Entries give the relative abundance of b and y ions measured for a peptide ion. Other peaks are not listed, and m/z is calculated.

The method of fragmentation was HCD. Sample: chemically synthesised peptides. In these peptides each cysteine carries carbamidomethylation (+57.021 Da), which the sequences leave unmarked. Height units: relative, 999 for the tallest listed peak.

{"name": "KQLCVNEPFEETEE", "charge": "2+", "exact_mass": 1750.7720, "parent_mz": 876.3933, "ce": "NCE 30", "mzs": [1475.683, 1374.636, 1245.593, 1116.551, 1009.400, 969.482, 880.357, 872.429, 743.387, 738.345, 687.822, 636.236, 629.344, 623.300, 558.779, 530.276, 507.193, 485.245, 436.718, 378.151, 370.245, 277.103, 257.161, 148.060], "intensities": [33, 184, 220, 302, 30, 44, 403, 999, 189, 97, 69, 53, 349, 107, 38, 139, 76, 93, 36, 249, 191, 128, 38, 141], "annotation": ["b12", "b11", "b10", "b9", "y8", "b8", "y7", "b7", "b6", "b12++", "b11++", "y5", "b5", "b10++", "b9++", "b4", "y4", "b8++", "b7++", "y3", "b3", "y2", "b2", "y1"]}

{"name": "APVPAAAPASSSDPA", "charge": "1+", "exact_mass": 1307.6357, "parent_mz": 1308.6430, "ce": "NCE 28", "mzs": [1237.606, 1140.553, 1122.543, 1041.485, 1007.516, 920.484, 873.395, 833.452, 802.358, 746.420, 731.321, 675.382, 578.330, 563.231, 507.293, 436.255, 365.218, 268.166, 187.108, 169.097], "intensities": [35, 33, 741, 753, 65, 97, 39, 93, 230, 128, 999, 49, 538, 45, 156, 108, 63, 32, 40, 51], "annotation": ["y14", "y13", "b13", "y12", "b12", "b11", "y10", "b10", "y9", "b9", "y8", "b8", "b7", "y6", "b6", "b5", "b4", "b3", "y2", "b2"]}

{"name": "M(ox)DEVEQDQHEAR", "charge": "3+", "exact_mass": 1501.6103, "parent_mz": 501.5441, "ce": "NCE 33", "mzs": [1111.513, 1012.444, 991.367, 883.402, 755.343, 678.295, 640.316, 620.781, 620.223, 556.260, 512.258, 506.726, 491.181, 442.204, 392.112, 378.175, 375.199, 320.662, 263.070, 256.632, 246.156, 175.119], "intensities": [80, 366, 32, 367, 625, 269, 409, 296, 65, 926, 836, 999, 80, 340, 398, 252, 673, 177, 605, 291, 543, 311], "annotation": ["y9", "y8", "b8", "y7", "y6", "y11++", "y5", "y10++", "b5", "y9++", "y4", "y8++", "b4", "y7++", "b3", "y6++", "y3", "y5++", "b2", "y4++", "y2", "y1"]}

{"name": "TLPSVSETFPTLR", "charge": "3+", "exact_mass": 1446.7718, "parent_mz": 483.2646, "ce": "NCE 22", "mzs": [1136.595, 1049.563, 950.494, 863.462, 815.415, 734.420, 714.367, 633.372, 617.327, 486.303, 317.190, 243.655, 215.139, 175.119], "intensities": [32, 69, 74, 50, 83, 90, 48, 94, 999, 892, 65, 109, 577, 44], "annotation": ["y10", "y9", "y8", "y7", "b8", "y6", "b7", "y5", "y11++", "y4", "y5++", "y4++", "b2", "y1"]}

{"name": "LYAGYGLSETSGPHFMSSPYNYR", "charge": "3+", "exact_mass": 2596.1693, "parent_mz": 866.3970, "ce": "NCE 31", "mzs": [1542.679, 1398.626, 1301.573, 1164.514, 1161.018, 1125.500, 1017.446, 1015.457, 930.404, 886.888, 886.405, 822.367, 799.373, 771.843, 728.327, 712.341, 568.277, 348.192, 338.182, 277.155, 175.119], "intensities": [281, 283, 234, 383, 425, 465, 744, 823, 600, 202, 421, 345, 258, 218, 264, 438, 239, 257, 306, 999, 703], "annotation": ["y13", "y11", "y10", "y9", "y21++", "y20++", "y8", "y18++", "y16++", "y15++", "y7", "y14++", "y6", "y13++", "y12++", "y5", "b5", "b3", "y2", "b2", "y1"]}

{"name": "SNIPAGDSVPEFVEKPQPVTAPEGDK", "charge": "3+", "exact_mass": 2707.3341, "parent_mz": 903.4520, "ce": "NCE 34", "mzs": [1867.944, 1641.848, 1494.780, 1395.711, 1266.669, 1197.595, 1149.068, 1138.574, 1113.550, 996.507, 984.010, 934.475, 913.463, 885.949, 821.428, 816.410, 717.341, 698.359, 633.838, 616.294, 569.791, 545.257, 483.256, 319.161, 315.166, 262.140, 202.082, 147.113], "intensities": [72, 23, 33, 58, 62, 48, 17, 355, 34, 30, 26, 379, 261, 16, 44, 20, 134, 18, 31, 109, 15, 374, 12, 83, 78, 13, 999, 33], "annotation": ["y17", "y15", "y14", "y13", "y12", "y23++", "y22++", "y11", "y21++", "b19++", "y18++", "y17++", "y9", "y16++", "y15++", "y8", "y7", "y13++", "y12++", "y6", "y11++", "y5", "b5", "y3", "b3", "y2", "b2", "y1"]}

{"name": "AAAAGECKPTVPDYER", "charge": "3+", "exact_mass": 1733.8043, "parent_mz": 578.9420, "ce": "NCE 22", "mzs": [1056.514, 976.473, 957.446, 879.421, 832.391, 796.872, 778.373, 761.354, 759.345, 725.835, 697.324, 679.305, 632.803, 631.250, 582.252, 552.788, 528.761, 488.740, 479.227, 471.220, 467.225, 389.690, 380.176, 342.177, 340.156, 285.156, 214.119, 175.119, 143.081], "intensities": [166, 66, 49, 16, 57, 833, 22, 645, 26, 999, 103, 639, 114, 28, 25, 24, 91, 49, 38, 43, 44, 26, 14, 38, 624, 189, 289, 5, 257], "annotation": ["b11", "y8", "b10", "y7", "y15++", "y14++", "y6", "y13++", "b8", "y12++", "y11++", "y5", "y10++", "b7", "y4", "y9++", "b11++", "y8++", "b10++", "b6", "y3", "y6++", "b8++", "b5", "y5++", "b4", "b3", "y1", "b2"]}

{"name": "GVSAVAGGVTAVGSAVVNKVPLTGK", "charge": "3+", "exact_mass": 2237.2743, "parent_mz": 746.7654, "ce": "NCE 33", "mzs": [1540.906, 1439.858, 1368.821, 1269.753, 1212.731, 1125.699, 1054.662, 1041.599, 998.083, 962.565, 955.594, 913.031, 877.512, 870.468, 856.525, 849.001, 820.491, 799.431, 770.956, 742.482, 720.433, 684.914, 635.380, 614.387, 606.869, 599.315, 542.293, 515.319, 485.272, 418.266, 414.235, 315.166, 305.182, 244.129, 204.134, 157.097, 147.113], "intensities": [44, 40, 116, 388, 102, 68, 102, 28, 31, 104, 150, 422, 347, 35, 125, 73, 48, 53, 169, 50, 86, 105, 90, 104, 31, 32, 53, 999, 165, 27, 158, 489, 212, 245, 116, 260, 73], "annotation": ["y16", "y15", "y14", "y13", "y12", "y11", "y10", "y23++", "y22++", "y21++", "y9", "y20++", "y19++", "b11", "y8", "y18++", "y17++", "b10", "y16++", "y7", "y15++", "y14++", "y13++", "y6", "y12++", "b8", "b7", "y5", "b6", "y4", "b5", "b4", "y3", "b3", "y2", "b2", "y1"]}

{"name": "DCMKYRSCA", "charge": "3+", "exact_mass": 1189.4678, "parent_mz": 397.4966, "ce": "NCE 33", "mzs": [784.377, 656.282, 538.228, 493.219, 471.202, 458.212, 427.686, 392.692, 276.065, 250.086], "intensities": [408, 999, 250, 223, 175, 341, 228, 330, 630, 77], "annotation": ["y6", "y5", "y8++", "y4", "b7++", "y7++", "b6++", "y6++", "b2", "y2"]}

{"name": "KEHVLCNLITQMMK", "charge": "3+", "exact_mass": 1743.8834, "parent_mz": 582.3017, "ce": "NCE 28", "mzs": [1138.542, 1107.598, 994.514, 978.511, 881.430, 864.468, 808.901, 767.387, 751.384, 744.380, 734.376, 668.856, 638.300, 607.356, 604.826, 569.774, 554.303, 537.252, 497.761, 494.272, 489.759, 441.219, 409.194, 395.204, 384.197, 376.196, 319.654, 304.182, 278.153, 258.145, 147.113], "intensities": [27, 27, 203, 136, 218, 161, 25, 90, 931, 61, 47, 59, 999, 102, 37, 61, 171, 102, 632, 124, 82, 499, 108, 72, 123, 67, 23, 35, 88, 27, 147], "annotation": ["y9", "b9", "b8", "y8", "b7", "y7", "y13++", "b6", "y6", "y12++", "b12++", "b11++", "y5", "b5", "b10++", "y9++", "b9++", "y4", "b8++", "b4", "y8++", "b7++", "y3", "b3", "b6++", "y6++", "y5++", "b5++", "y2", "b2", "y1"]}